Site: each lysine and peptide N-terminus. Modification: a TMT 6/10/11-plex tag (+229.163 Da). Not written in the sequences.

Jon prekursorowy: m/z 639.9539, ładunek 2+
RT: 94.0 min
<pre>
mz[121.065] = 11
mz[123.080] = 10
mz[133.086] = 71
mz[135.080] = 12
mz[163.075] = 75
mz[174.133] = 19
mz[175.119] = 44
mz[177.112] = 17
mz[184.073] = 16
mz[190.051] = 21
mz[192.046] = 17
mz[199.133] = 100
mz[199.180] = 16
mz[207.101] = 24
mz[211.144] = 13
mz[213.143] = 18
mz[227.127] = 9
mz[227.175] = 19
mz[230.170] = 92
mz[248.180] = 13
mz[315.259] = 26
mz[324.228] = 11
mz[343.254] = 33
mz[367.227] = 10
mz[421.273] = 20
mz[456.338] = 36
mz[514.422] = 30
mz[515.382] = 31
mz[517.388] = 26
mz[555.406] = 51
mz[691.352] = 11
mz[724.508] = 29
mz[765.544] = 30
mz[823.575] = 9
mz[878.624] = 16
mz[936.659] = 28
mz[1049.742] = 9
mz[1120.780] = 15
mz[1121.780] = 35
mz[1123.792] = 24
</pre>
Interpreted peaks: 175.119 is y1 +R | 724.508 is y6 | 823.575 is y7 +V | 936.659 is y8 +L | 343.254 is b1 +I | 456.338 is b2 +L | 555.406 is b3 +V | 765.544 is b5 +PL | 878.624 is b6 +I | 315.259 is a1 | 324.228 is internal PLI | 230.170 is whole tag
Interpretation: ILVPLILLR
Match confidence: 0.99
Monoisotopic mass: 1277.9002 Da
Precursor mass error: -5.4 ppm
Bond coverage: 6 of 8
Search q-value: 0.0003
Observed mass: 1277.893 Da
Residues whose order the peaks leave open: P4-L5

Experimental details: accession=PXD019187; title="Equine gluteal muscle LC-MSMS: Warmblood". This sample is of Equus caballus origin. The sample: strain: Warmblood; material: gluteus medius muscle; mixed groups: myofibrillar myopathy and control horses in one TMT10 set; extract: RIPA buffer protein extract, tryptic peptides. Cleavage enzyme: trypsin. Acquisition instrument: Q Exactive HF.